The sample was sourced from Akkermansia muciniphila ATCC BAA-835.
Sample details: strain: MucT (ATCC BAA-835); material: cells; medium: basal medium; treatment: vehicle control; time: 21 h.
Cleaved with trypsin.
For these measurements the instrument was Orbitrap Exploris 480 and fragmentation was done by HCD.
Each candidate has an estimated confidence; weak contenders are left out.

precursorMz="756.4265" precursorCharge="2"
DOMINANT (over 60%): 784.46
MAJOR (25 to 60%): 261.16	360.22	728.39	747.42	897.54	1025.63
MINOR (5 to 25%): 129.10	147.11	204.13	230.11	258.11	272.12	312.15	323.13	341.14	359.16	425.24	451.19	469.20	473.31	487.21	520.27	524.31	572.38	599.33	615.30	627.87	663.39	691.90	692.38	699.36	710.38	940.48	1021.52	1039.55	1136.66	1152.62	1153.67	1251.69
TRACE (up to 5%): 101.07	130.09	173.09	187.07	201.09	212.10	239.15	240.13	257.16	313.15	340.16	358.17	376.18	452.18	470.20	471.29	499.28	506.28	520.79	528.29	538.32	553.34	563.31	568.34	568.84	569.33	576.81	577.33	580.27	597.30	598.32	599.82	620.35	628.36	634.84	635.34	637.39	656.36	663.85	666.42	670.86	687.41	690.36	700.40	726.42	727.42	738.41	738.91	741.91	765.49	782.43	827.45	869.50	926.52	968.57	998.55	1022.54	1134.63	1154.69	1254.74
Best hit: EGATQKIPDVIVGGK, very high
Modifications: none
Chemical formula: C66H114N18O22
Matched intensity: 77%
Protein: Twitching motility protein (Amuc_0166, B2ULW6)
Protein positions: 297-311
Neutral mass: 1510.838 Da
Order taken from the database: P8-D9
Labelled peaks:
* 147.11 = y(1)
* 204.13 = y(2)
* 261.16 = y(3)
* 360.22 = y(4)
* 473.31 = y(5)
* 572.38 = y(6)
* 784.46 = y(8)
* 897.54 = y(9)
* 1025.63 = y(10)
* 1254.74 = y(12)
* 627.87 = y(12)^2
* 663.39 = y(13)^2
* 691.90 = y(14)^2
* 187.07 = b(2)
* 258.11 = b(3)
* 359.16 = b(4)
* 487.21 = b(5)
* 615.30 = b(6)
* 728.39 = b(7)
* 1039.55 = b(10)
* 520.27 = b(10)^2
* 1152.62 = b(11)
* 576.81 = b(11)^2
* 1251.69 = b(12)
* 129.10 = y(1)-H2O
* 130.09 = y(1)-NH3
* 1136.66 = y(11)-NH3
* 568.34 = y(11)-H2O^2
* 568.84 = y(11)-NH3^2
* 341.14 = b(4)-H2O
* 469.20 = b(5)-H2O
* 597.30 = b(6)-H2O
* 710.38 = b(7)-H2O
* 1021.52 = b(10)-H2O
* 230.11 = a(3)
* 700.40 = a(7)
* 747.42 = p-H2O^2
* 173.09 = AT internal
* 257.16 = QK internal
* 312.15 = PDV internal
* 358.17 = GATQ internal
* 425.24 = IPDV internal
* 471.29 = TQKI internal
* 524.31 = PDVIV internal
* 101.07 = Imm-Q